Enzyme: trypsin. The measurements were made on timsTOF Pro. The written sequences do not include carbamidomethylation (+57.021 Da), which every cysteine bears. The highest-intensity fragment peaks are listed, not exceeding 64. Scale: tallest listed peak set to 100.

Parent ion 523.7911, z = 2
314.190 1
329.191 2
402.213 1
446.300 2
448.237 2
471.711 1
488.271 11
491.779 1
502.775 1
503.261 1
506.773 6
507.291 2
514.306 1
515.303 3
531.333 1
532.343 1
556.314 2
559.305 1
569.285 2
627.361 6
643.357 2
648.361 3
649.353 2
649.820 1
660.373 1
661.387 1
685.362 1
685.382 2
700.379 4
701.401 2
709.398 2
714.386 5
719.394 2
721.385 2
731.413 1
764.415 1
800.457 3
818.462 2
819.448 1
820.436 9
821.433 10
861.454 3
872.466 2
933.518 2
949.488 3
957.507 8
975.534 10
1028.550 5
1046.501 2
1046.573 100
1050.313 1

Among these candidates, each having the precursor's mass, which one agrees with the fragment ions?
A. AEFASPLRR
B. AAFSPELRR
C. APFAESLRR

Chosen: C (APFAESLRR).

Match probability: 99%
Explained peaks:
- 531.333: y4
- 660.373: y5 +E
- 731.413: y6 +A
- 975.534: y8 +PF
- 488.271: y8++
- 872.466: b8
- 314.190: y2-NH3
- 514.306: y4-NH3
- 714.386: y6-NH3
- 861.454: y7-NH3
- 1046.573: parent
Likely interfering peptide: ILGHANLPGR (2+), giving y3 329.191, y5 556.314, y7 764.415, y8 821.433